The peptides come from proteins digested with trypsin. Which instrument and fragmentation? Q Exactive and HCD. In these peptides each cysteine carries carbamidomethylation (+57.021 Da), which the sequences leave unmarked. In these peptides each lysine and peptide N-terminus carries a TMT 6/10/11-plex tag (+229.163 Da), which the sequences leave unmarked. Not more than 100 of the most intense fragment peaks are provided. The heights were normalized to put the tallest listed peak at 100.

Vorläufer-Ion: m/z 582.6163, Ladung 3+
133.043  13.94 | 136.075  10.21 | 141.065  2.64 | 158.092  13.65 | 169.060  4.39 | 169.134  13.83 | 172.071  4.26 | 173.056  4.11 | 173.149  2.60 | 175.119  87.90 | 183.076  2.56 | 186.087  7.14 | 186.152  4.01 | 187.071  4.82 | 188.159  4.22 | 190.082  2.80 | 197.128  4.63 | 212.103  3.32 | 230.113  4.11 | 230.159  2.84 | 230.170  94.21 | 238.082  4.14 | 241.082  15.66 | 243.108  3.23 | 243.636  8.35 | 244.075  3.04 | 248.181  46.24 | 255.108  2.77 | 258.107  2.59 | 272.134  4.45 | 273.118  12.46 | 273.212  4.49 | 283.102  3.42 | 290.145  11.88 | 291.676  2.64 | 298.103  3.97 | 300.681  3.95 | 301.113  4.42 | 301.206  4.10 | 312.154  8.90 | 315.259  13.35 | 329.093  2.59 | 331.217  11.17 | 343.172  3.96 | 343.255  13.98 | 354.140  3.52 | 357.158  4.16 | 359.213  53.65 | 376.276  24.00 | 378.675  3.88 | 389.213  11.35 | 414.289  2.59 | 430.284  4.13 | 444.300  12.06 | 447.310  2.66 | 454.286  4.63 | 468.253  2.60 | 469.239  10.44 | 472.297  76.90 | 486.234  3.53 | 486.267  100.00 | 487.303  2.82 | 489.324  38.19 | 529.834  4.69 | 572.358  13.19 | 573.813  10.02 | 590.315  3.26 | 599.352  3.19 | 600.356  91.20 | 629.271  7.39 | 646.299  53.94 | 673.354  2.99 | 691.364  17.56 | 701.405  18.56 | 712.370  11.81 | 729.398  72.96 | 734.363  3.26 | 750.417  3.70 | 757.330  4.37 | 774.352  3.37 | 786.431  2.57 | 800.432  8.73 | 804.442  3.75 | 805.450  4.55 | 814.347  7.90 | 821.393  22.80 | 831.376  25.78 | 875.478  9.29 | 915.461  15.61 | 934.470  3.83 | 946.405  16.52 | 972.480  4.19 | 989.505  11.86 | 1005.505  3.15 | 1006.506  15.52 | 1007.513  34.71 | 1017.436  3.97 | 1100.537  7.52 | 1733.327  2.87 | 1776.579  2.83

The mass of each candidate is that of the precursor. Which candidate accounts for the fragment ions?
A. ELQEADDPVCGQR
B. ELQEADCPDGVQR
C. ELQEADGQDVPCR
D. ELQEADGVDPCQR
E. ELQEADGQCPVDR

ELQEADGQCPVDR, option E.

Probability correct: 99%
Ions assigned:
486.267  y4
230.170  tag ion
600.356  b3
175.119  y1
472.297  b2
729.398  b4
646.299  y5
359.213  b1
831.376  y7
701.405  a4
946.405  y8
915.461  b6
133.043  imm C(cam)
169.134  internal-PV-CO
158.092  y1-NH3
572.358  a3
273.118  y2-NH3
444.300  a2
290.145  y2
712.370  b4-NH3
389.213  y3
331.217  a1
469.239  y4-NH3
312.154  internal-PVD
800.432  b5
243.636  y4++
814.347  y7-NH3
1100.537  b8
629.271  y5-NH3
186.087  internal-GQ
187.071  internal-AD
454.286  b2-H2O
197.128  internal-PV
272.134  y2-H2O
301.113  internal-DGQ
757.330  y6-NH3
972.480  b7
357.158  internal-CPV
173.056  internal-DG
230.113  internal-QE-CO
1017.436  y9
378.675  y6-H2O++
774.352  y6
468.253  y4-H2O
258.107  internal-QE